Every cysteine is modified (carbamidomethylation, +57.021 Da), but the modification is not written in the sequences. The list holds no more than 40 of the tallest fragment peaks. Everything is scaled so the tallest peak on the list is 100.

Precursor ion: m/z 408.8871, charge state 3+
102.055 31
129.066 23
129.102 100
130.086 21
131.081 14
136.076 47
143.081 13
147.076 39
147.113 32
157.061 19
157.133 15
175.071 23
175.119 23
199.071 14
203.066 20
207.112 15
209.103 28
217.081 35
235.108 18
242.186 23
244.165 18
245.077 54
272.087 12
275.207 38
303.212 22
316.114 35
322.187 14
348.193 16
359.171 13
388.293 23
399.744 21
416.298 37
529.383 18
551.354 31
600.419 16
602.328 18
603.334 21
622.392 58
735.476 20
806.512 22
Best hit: SSDEAIAYLKK
ID confidence: secure
Modifications: none | Monoisotopic mass: 1223.6398 Da | Mass error: -0.2 ppm | Bond coverage: 8 of 10 | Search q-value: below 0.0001 | Source protein: Aspartyl/glutamyl-tRNA(Asn/Gln) amidotransferase subunit B (HCBAA847_1920, A0AAI8MP35) | Stretches of unproven order: D3-E4
Annotated peaks: [(102.06, "E immonium"), (129.10, "y(1)-H2O"), (130.09, "y(1)-NH3"), (136.08, "Y immonium"), (147.08, "a(2)"), (147.11, "y(1)"), (157.06, "b(2)-H2O"), (175.07, "b(2)"), (272.09, "b(3)-H2O"), (275.21, "y(2)"), (316.11, "int DEA"), (348.19, "int IAY"), (388.29, "y(3)"), (551.35, "y(4)"), (622.39, "y(5)"), (735.48, "y(6)"), (806.51, "y(7)")]

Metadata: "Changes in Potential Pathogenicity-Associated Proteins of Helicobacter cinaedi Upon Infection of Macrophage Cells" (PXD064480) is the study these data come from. The sample under study is from Helicobacter cinaedi CCUG 18818 = ATCC BAA-847. Recorded for this sample: strain: ATCC BAA-847. Cleaved with trypsin. Acquired on Q Exactive HF.